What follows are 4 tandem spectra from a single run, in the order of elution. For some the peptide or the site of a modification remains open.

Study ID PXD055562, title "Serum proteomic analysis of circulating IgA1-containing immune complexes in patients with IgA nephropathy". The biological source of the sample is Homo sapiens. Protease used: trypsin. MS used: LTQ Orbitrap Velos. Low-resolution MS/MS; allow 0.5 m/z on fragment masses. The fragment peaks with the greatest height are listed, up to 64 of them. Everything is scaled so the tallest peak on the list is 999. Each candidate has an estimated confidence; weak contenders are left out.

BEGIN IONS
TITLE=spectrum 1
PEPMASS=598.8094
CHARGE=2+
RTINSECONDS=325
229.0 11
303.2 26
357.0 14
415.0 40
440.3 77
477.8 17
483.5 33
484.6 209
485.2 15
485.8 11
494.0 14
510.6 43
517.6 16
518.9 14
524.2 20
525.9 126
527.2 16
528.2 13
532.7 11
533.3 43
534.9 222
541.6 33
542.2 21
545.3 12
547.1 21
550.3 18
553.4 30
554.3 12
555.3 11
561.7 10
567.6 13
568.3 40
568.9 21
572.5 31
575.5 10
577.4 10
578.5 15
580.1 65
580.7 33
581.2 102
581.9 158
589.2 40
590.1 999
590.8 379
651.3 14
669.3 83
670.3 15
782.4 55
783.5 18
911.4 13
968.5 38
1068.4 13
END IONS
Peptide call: not identified
Neutral mass: 1195.604 Da

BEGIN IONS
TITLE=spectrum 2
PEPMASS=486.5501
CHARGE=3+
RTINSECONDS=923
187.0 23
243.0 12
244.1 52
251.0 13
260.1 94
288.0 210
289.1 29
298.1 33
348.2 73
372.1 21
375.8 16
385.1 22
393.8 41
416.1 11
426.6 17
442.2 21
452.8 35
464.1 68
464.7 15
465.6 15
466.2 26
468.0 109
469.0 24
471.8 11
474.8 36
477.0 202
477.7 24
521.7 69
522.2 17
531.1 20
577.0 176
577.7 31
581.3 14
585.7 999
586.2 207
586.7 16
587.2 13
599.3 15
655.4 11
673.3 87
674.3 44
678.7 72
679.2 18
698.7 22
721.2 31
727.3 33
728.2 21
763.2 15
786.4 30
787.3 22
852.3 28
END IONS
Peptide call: TWQDCEYKDAAK
Chance of being right: 99%
Modified residues: none | Neutral mass: 1456.628 Da | Residues the ladder does not order: T1-W2, D4-K12
What each peak is:
mz,ion
260.1,a2
288.0,b2
521.7,y9++
577.0,y10-H2O++ or b9-NH3++
586.2,y10++

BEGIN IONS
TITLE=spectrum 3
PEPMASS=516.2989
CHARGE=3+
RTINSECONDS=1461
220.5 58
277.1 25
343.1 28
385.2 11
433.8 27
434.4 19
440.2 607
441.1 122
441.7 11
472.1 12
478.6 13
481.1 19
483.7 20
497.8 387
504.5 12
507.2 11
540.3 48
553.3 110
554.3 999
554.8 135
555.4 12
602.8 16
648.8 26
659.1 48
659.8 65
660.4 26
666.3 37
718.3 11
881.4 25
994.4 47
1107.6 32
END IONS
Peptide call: ILPDTQRHVKSPR
Chance of being right: 70%
Neutral mass: 1545.875 Da
What each peak is:
mz,ion
440.2,y7++
540.3,b5
554.8,y9++

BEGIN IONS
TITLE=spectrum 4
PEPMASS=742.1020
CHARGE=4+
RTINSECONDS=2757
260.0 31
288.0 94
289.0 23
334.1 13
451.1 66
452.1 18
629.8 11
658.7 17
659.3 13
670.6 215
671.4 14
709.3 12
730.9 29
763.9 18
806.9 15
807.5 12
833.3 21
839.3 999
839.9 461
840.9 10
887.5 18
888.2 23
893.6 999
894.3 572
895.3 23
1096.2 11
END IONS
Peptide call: TWYPEVPKCEWETPEGCEQVLTGKR
Chance of being right: 90%
Modified residues: none | Neutral mass: 2964.379 Da | Residues the ladder does not order: T1-W2, P4-V6, P7-R25
What each peak is:
mz,ion
260.0,a2
288.0,b2 or y5++
451.1,b3
452.1,b3 isotope
730.9,y19+++
833.3,y22-H2O+++
839.3,y22+++
893.6,y23+++